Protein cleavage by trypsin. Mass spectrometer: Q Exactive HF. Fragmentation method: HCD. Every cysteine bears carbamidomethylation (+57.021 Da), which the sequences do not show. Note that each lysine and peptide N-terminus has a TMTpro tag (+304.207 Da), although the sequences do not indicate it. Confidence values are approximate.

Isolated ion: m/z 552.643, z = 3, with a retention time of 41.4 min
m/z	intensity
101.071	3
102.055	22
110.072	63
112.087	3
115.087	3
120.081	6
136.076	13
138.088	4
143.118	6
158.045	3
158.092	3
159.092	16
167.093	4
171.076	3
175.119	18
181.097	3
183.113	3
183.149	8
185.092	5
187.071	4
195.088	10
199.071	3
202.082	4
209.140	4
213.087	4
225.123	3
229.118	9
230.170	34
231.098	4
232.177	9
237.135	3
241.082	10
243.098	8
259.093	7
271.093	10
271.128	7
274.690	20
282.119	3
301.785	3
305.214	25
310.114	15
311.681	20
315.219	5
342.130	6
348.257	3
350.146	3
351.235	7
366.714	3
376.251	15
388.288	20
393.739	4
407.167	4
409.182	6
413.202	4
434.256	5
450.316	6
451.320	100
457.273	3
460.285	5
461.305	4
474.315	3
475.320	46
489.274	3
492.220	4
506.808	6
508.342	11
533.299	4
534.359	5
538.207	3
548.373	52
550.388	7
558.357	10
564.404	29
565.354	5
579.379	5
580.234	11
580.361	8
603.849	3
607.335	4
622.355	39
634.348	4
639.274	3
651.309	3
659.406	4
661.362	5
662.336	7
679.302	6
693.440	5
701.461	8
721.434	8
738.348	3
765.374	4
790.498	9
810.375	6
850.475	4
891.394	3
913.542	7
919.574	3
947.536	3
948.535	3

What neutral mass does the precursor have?
From (m/z − 1.00728) × 3 we get 1654.907 Da.

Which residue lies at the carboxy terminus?
K = lysine.

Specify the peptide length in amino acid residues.
9 residues long.

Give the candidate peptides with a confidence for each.
AVM(+15.99)VEEEPK - confident

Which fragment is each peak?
{"102.06": "imm E", "274.69": "y2++", "305.21": "whole tag", "348.26": "a1", "376.25": "b1", "451.32": "y1", "475.32": "b2", "548.37": "y2", "558.36": "b3-CH4SO", "622.36": "b3", "659.41": "y3-H2O"}